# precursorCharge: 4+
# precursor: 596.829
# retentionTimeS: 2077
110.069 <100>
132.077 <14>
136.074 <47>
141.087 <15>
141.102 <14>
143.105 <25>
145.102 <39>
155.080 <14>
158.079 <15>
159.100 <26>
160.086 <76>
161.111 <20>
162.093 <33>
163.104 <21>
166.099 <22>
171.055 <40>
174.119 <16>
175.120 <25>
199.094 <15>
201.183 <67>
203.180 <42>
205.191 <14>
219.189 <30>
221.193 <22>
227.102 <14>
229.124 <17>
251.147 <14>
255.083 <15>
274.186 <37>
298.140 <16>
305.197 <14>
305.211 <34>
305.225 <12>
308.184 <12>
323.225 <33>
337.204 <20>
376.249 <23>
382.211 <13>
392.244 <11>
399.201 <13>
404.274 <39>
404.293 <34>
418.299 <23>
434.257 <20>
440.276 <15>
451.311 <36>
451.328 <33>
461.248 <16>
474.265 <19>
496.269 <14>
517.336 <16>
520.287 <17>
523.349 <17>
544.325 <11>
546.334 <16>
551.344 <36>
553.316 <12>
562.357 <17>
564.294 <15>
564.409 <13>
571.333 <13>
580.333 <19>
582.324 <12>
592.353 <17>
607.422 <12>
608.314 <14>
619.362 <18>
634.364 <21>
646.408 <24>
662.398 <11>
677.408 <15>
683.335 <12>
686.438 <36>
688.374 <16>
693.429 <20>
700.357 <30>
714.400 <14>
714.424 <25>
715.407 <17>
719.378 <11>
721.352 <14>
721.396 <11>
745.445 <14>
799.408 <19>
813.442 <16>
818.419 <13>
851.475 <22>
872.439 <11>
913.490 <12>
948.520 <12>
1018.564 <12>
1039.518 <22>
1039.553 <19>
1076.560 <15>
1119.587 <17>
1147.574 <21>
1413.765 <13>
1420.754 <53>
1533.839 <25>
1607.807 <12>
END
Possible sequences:
1. [+304.2054]-VFYHLPAGRPEIPEAEVR, 99%
Formula: C103[13C]7H170N29[15N]O29 | Matched intensity: 28% | Bonds covered: 11 of 17 | From protein: Inositol polyphosphate multikinase (Ipmk, Q7TT16) | Observed mass: 2383.287 Da | Order not fixed by the main ion series: P6-R9, P10-E11, P13-E14, A15-E16
Ions assigned:
H immonium	110.069
y13	1420.754
Y immonium	136.074
b1	404.274
y2	274.186
b2	551.344
tag ion	305.211
y6	700.357
y14	1533.839
y1	175.120
b3	714.424
b4	851.475
y4	474.265
y9	1039.553
y4-NH3 2+	229.124
a2	523.349
y7	813.442
int PEA	298.140
int PAGRPE	608.314
y6-NH3	683.335

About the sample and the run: Taxon: Mus musculus. Conditions of this sample: material: cultured fibroblast cells; time: 24 h treatment; medium: DMEM with 10% fetal bovine serum; mixed in run: normal NIH-3T3 and Ras-transformed NIH-3T3 cells treated with vehicle (DMSO), geldanamycin, PU-H71 or pochoxime A. Enzymatic digestion was performed using trypsin. The mass spectrometer used for acquisition was TripleTOF 5600.